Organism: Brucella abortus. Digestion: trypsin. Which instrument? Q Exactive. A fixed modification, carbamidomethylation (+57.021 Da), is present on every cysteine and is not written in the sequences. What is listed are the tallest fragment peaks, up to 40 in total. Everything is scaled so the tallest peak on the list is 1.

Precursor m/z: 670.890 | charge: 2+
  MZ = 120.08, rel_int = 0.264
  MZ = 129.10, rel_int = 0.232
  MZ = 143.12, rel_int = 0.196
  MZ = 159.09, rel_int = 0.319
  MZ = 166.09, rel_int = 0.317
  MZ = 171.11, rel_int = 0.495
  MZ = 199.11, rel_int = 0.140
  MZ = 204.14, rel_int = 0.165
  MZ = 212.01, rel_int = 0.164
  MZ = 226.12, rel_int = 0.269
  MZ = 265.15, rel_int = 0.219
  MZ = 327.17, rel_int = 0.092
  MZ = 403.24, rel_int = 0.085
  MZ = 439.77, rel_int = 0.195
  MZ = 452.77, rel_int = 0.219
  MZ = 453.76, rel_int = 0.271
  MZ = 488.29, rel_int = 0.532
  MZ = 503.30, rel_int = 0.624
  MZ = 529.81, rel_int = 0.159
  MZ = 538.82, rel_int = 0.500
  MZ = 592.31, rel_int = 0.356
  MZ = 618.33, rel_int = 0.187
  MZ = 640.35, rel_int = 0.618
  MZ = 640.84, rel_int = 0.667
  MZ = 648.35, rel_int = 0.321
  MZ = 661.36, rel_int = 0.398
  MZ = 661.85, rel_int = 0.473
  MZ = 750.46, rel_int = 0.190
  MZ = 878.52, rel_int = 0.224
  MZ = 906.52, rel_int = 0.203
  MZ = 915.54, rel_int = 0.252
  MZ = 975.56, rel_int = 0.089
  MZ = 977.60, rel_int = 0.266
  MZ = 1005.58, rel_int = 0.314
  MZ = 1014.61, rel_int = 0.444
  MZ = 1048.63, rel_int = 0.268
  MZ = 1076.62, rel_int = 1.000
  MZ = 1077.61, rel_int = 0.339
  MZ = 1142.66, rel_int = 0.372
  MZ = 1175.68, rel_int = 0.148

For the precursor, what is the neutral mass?
Multiplying (m/z − 1.00728) by 2 gives a neutral mass of 1339.765 Da.

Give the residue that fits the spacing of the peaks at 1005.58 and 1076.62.
Peak-to-peak difference 71.04; matches alanine (A), residue mass 71.04.

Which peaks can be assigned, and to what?
1076.62,b10
503.30,b9²⁺
538.82,b10²⁺
171.11,a2
1014.61,y9
1142.66,y10
166.09,y1
1005.58,b9
453.76,b8²⁺
226.12,int PQ
1048.63,a10
120.08,imm(F)
915.54,y8
878.52,a8
265.15,y2
906.52,b8
529.81,b10-H2O²⁺
1175.68,b11
199.11,b2
327.17,b3

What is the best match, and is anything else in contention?
TPQVNRPLVAVF (0.99)

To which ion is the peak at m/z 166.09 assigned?
The peak at m/z 166.09 is y1: the last residue (F), charge 1+.

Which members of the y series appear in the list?
y1, y2, y8, y9 and y10.